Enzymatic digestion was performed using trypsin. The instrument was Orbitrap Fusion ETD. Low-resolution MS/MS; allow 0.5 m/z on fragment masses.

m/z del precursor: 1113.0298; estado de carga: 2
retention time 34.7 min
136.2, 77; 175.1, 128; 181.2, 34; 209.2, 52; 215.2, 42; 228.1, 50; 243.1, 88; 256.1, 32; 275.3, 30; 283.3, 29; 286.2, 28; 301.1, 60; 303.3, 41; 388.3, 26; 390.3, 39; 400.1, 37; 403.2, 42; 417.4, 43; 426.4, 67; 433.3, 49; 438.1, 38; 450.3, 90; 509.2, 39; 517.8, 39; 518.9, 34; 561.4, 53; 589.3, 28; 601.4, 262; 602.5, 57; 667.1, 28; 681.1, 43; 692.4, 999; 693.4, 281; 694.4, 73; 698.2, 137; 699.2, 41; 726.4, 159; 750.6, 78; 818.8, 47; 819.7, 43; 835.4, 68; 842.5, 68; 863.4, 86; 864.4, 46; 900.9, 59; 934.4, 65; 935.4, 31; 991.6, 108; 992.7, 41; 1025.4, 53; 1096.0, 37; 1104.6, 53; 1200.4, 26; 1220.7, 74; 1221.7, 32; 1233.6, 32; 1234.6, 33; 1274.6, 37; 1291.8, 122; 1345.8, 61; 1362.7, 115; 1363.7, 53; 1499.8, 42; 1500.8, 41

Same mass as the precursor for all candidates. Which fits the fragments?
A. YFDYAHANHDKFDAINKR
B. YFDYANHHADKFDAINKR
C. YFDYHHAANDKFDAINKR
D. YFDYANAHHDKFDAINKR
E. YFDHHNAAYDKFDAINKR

C - YFDYHHAANDKFDAINKR.

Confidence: 0.99
Peak identities: y1 175.1, y2 303.3, y3 417.4, y5 601.4, y8 991.6, y10 1220.7, y11 1291.8, y13 1499.8, y13^2 750.6, b3 426.4, b4 589.3, b5 726.4, b7 934.4, b10 1234.6, y2-17 286.2, y11-17 1274.6, a2 283.3, a4 561.4, a5 698.2, a6 835.4, b6 or y7 863.4, y12 or b11 1362.7, y5 iso1 602.5, b7 iso1 935.4, y8 iso1 992.7, y10 iso1 1221.7, y13 iso1 1500.8